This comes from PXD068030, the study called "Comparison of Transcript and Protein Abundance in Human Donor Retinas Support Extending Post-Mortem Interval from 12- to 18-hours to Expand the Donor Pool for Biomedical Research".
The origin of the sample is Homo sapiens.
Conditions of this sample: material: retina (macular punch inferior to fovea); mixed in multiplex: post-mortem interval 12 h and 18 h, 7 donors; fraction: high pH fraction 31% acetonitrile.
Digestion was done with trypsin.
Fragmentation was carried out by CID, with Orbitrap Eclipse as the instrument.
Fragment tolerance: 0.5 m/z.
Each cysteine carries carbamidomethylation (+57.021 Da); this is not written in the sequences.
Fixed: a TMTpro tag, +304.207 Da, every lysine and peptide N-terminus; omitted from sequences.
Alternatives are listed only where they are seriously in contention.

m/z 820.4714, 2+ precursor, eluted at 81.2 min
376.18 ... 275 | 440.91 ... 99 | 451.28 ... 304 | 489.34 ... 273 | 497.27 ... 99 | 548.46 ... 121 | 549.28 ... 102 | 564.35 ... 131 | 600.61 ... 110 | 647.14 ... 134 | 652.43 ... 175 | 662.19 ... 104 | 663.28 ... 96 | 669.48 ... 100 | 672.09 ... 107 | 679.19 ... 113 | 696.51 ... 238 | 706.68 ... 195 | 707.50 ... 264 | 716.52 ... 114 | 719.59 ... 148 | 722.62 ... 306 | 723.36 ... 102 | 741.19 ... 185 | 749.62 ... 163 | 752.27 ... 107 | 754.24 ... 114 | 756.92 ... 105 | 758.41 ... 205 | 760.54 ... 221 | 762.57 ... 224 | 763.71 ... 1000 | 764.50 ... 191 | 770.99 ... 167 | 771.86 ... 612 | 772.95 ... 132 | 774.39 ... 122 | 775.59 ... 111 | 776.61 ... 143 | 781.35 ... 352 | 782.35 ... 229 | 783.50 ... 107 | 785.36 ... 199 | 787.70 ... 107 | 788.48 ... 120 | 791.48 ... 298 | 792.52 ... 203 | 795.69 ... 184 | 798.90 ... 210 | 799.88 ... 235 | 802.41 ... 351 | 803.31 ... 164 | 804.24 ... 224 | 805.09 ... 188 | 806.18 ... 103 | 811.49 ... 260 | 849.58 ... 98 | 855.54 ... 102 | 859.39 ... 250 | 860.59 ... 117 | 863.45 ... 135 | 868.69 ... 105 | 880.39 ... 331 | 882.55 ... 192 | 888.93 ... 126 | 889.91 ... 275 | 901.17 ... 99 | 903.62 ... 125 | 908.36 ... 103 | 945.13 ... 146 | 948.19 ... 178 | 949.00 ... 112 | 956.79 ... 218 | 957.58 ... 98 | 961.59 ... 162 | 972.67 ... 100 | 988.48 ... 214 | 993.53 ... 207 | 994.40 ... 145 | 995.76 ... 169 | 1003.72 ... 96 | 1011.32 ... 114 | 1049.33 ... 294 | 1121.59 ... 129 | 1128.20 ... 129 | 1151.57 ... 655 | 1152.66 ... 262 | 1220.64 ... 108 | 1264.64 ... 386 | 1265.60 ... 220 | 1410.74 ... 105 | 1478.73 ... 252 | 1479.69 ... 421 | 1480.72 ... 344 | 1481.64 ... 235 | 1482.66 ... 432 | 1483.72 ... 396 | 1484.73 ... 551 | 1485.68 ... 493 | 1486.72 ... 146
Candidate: AIYEVLQVASSR
Conf.: confident, 99%
Formula: C67[13C]7H123N17[15N]2O22 | Calculated monoisotopic mass: 1638.9266 Da | Precursor mass error: +1.0 ppm | Matched intensity: 23% | Bond coverage: 8 of 11 | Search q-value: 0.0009 | From protein: DNA (cytosine-5)-methyltransferase 3A (DNMT3A, Q9Y6K1) | Protein positions: 368-379 | Organism: Homo sapiens | Residues whose order the peaks leave open: A9-R12
Matched peaks: 376.18 [b1], 489.34 [b2], 647.14 [y6], 652.43 [b3], 781.35 [b4], 782.35 [b4 isotope], 811.49 [precursor-H2O++], 859.39 [y8], 860.59 [y8 isotope], 880.39 [b5], 988.48 [y9], 993.53 [b6], 994.40 [b6 isotope], 1121.59 [b7], 1151.57 [y10], 1152.66 [y10 isotope], 1220.64 [b8], 1264.64 [y11], 1265.60 [y11 isotope]